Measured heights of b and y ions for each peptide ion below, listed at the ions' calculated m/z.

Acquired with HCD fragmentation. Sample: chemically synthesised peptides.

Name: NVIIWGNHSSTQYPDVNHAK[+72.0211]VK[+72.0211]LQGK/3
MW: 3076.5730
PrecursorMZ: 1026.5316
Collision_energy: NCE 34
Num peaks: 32
147.11 16 y1
204.13 29 y2
214.12 100 b2
327.20 85 b3
332.19 16 y3
440.29 21 b4
445.28 24 y4
576.84 10 y9^2+
645.39 26 y5
683.39 10 b6
683.40 10 y11^2+
744.46 17 y6
789.44 18 y13^2+
870.97 8 y14^2+
934.49 10 b8
944.58 22 y7
1015.61 18 y8
1021.52 6 b9
1072.55 6 y18^2+
1141.08 9 y19^2+
1152.67 11 y9
1167.57 7 b20^2+
1209.60 7 b11
1217.10 6 b21^2+
1226.61 12 y21^2+
1266.72 10 y10
1319.65 14 y22^2+
1432.74 5 y24^2+
1437.73 7 b24^2+
1500.72 10 b13
1577.86 22 y13
1740.93 6 y14

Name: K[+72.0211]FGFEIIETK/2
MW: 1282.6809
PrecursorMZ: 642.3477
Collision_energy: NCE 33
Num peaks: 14
147.11 11 y1
248.16 31 y2
348.19 16 b2
377.20 21 y3
405.21 25 b3
490.29 27 y4
552.28 2 b4
603.37 15 y5
681.32 5 b5
732.41 13 y6
794.41 4 b6
879.48 11 y7
936.50 100 y8
1083.57 35 y9

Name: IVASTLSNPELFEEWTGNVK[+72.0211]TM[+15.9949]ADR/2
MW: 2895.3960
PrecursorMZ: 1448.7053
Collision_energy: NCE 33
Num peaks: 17
175.12 88 y1
213.16 49 b2
284.20 47 b3
290.15 17 y2
361.18 33 y3
472.28 25 b5
585.36 30 b6
609.27 51 y5
672.39 17 b7
809.38 100 y6
908.45 21 y7
1079.52 72 y9
1180.56 98 y10
1366.64 75 y11
1495.68 37 y12
1624.73 41 y13
1771.80 47 y14

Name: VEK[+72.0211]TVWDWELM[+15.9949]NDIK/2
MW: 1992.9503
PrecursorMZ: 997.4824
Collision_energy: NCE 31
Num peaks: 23
147.11 20 y1
229.12 23 b2
260.20 15 y2
375.22 12 y3
429.23 100 b3
489.27 16 y4
530.28 19 b4
532.76 3 y8^2+
629.35 17 b5
636.30 28 y5
749.39 28 y6
810.37 1 b12^2+
815.43 13 b6
878.43 16 y7
883.43 8 y13^2+
930.46 5 b7
1064.51 18 y8
1116.54 7 b8
1179.54 45 y9
1245.58 6 b9
1365.61 67 y10
1464.68 29 y11
1565.73 31 y12

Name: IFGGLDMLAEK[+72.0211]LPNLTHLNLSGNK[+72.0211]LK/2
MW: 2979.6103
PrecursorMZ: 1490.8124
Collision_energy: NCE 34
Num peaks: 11
260.20 19 y2
460.31 24 y3
631.38 52 y5
718.41 86 y6
810.96 25 y14^2+
831.49 25 y7
945.54 78 y8
1058.62 65 y9
1195.68 100 y10
1296.73 68 y11
1620.91 93 y14

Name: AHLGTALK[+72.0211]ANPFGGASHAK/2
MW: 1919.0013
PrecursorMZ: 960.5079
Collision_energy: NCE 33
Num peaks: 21
147.11 6 y1
209.10 100 b2
322.19 41 b3
379.21 11 b4
442.24 13 y4
551.29 20 b6
627.32 20 y7
664.38 12 b7
864.49 28 b8
871.44 51 y9
924.99 10 y18^2+
935.53 15 b9
985.48 23 y10
1049.57 18 b10
1056.52 36 y11
1256.64 29 y12
1369.72 16 y13
1440.76 20 y14
1541.81 8 y15
1598.83 33 y16
1711.91 22 y17

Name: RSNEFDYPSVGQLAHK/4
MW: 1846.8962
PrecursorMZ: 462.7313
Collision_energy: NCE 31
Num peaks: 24
147.11 39 y1
284.17 28 y2
312.85 6 y9^3+
327.19 2 y6^2+
355.21 7 y3
358.18 24 b3
367.20 2 y10^3+
420.24 4 y8^2+
468.29 5 y4
468.77 75 y9^2+
487.23 100 b4
505.22 1 b8^2+
548.74 1 b9^2+
550.30 13 y10^2+
596.35 2 y5
598.27 1 b10^2+
607.81 30 y11^2+
634.29 8 b5
653.37 32 y6
681.35 14 y12^2+
749.32 51 b6
752.44 10 y7
839.47 22 y8
936.53 10 y9